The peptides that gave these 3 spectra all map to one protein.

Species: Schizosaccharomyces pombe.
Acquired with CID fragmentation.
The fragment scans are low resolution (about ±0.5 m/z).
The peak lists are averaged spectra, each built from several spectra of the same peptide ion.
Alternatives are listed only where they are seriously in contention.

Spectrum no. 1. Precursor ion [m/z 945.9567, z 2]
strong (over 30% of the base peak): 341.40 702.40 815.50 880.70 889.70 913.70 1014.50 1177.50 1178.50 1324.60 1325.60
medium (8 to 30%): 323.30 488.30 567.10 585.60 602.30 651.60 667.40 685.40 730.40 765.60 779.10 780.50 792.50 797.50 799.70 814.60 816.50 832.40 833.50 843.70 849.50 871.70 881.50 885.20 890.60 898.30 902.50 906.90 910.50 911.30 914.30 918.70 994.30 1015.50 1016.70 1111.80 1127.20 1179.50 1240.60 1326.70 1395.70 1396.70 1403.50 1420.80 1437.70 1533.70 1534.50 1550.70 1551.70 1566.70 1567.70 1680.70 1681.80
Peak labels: y3 341.40, y4 488.30, y6 780.50, y8 1014.50, y9 1177.50, y10 1324.60, y11 1395.70, y13 1566.70, y14 1680.70, y15++ 889.70, b11 1240.60, b12 1403.50, b13 1550.70, y3-H2O 323.30, y7-NH3 910.50, b13-NH3 1533.70, y8 isotope 1015.50, y9 isotope 1178.50, y10 isotope 1325.60, y11 isotope 1396.70, b13-NH3 isotope 1534.50, b13 isotope 1551.70
Peptide candidates:
1. IPNGNAFYSFEYFPPK, probability 0.99

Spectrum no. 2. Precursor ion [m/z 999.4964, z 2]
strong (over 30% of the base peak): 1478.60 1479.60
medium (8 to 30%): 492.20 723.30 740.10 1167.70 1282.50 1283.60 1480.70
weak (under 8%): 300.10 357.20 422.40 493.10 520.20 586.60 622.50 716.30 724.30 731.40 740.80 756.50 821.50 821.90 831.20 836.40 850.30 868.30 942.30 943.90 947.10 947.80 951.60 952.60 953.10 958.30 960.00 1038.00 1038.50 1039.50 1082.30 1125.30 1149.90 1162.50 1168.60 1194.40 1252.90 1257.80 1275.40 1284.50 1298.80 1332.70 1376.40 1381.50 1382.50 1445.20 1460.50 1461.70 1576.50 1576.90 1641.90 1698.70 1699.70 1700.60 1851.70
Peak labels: y3 422.40, y5 622.50, y6 723.30, y7 836.40, y8 951.60, y9 1038.50, y10 1167.70, y11 1282.50, y12 1381.50, y13 1478.60, y13++ 740.10, y14 1641.90, y14++ 821.50, y15 1698.70, b2 300.10, b3 357.20, b4 520.20, b6 716.30, b7 831.20, b10 1162.50, b11 1275.40, b12 1376.40, b16 1851.70, b8-H2O 942.30, a4 492.20, y6 isotope 724.30, y9 isotope 1039.50, y10 isotope 1168.60, y11 isotope 1283.60, y12 isotope 1382.50, y13 isotope 1479.60, y15 isotope 1699.70
Peptide candidates:
1. LWGYPVDESDITSLFQK, probability 0.99

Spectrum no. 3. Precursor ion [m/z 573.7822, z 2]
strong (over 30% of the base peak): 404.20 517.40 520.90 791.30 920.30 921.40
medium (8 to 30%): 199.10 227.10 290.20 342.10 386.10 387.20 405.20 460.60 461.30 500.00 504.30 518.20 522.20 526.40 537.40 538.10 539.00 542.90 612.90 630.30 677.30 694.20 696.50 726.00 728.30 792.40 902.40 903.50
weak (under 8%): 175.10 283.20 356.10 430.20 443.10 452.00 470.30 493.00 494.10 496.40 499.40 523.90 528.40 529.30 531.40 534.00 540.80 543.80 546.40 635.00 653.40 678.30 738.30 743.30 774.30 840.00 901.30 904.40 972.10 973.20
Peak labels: y1 175.10, y2 290.20, y3 404.20, y4 517.40, y5 677.30, y6 791.30, y7 920.30, b2 227.10, b3 356.10, b4 470.30, b5 630.30, b6 743.30, y3-H2O 386.10, y4-H2O 499.40, y6-NH3 774.30, y7-H2O 902.40, a2 199.10, y3-NH3 or y6-H2O++ 387.20, y3 isotope 405.20, y5 isotope 678.30, y6 isotope 792.40, y7 isotope 921.40
Peptide candidates:
1. LLENC[Carbamidomethyl]INDR, probability 0.99

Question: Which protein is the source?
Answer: Methylenetetrahydrofolate reductase 2 (met11, O74927).

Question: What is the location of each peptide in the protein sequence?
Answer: IPNGNAFYSFEYFPPK (10-25), LWGYPVDESDITSLFQK (431-447), LLENCINDR (609-617).

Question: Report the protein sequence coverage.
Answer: The peptides include 42 of the 641 residues of the protein (7%).